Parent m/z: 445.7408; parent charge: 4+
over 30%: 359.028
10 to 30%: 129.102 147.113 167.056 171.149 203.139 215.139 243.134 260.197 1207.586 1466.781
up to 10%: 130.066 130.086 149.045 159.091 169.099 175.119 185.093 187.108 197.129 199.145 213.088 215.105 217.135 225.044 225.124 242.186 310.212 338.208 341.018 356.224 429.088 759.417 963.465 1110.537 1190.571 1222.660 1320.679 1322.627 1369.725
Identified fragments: y1-H2O at 129.102; y1-NH3 at 130.086; y1 at 147.113; imm. W at 159.091; a2 at 171.149; b2 at 199.145; y2-H2O at 242.186; y2 at 260.197; PFTRKE internal at 759.417; y9 at 1222.660; y10 at 1369.725; y11 at 1466.781
Candidate: VVDPFTRKEWFDIK, fairly confident
Chemical formula: C85H126N20O22
Bonds covered: 6 of 13
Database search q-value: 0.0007
Measured neutral mass: 1778.934 Da
Residues the ladder does not order: T6-D12

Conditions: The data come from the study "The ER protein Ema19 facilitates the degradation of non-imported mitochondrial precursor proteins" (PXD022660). Species in the dataset: Chlamydomonas reinhardtii and Saccharomyces cerevisiae. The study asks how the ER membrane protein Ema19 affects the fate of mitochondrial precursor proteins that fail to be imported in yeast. Conditions of this sample: material: cell lysate; medium: full medium with 2% glucose; extract: GFP-Trap co-immunoprecipitation, on-bead tryptic digest. Digestion protease: trypsin. Data were collected on Q Exactive HF. Multiply charged fragments may be listed at their singly charged m/z, since the data were charge-deconvoluted.